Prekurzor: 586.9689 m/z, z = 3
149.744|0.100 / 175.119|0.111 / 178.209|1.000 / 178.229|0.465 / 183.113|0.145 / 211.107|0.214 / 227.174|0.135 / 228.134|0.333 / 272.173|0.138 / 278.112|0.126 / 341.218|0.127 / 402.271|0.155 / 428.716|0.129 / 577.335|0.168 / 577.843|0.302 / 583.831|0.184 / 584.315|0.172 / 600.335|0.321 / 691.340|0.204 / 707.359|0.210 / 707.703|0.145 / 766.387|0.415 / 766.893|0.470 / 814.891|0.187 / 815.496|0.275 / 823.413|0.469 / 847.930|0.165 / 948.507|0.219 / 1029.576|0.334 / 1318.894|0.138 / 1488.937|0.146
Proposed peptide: LNYSDHDVIK[+114.0429]WVR
Confidence: firm
Runners-up: n/a
Molecular formula: C79H119N23O23
Precursor mass error: -0.0 ppm
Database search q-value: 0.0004
Protein: AP-2 complex subunit mu (AP2M1, Q96CW1)
Location: 411-423
Neutral mass: 1757.885 Da
Order taken from the database: Y3-D5, D7-V8, I9-V12
Ion assignments:
175.119  y1
211.107  b2-NH3
228.134  b2
583.831  y8 2+
766.387  y11 2+
766.893  y11 2+ iso1
814.891  y12-NH3 2+
815.496  y5
823.413  y12 2+
1029.576  y7

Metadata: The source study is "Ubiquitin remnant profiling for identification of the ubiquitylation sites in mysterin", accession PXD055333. The specimen is from Homo sapiens. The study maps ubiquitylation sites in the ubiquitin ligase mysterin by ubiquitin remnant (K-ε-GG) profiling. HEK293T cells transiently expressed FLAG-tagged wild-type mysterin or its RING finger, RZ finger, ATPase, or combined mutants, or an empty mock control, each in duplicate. Conditions of this sample: strain: HEK293T; material: cells; genotype: mysterin ATPase mutant (K2426A/K2775A) overexpression; extract: K-ε-GG ubiquitin remnant peptide enrichment. Cleaved with trypsin. Acquisition: HCD on Orbitrap Fusion Lumos.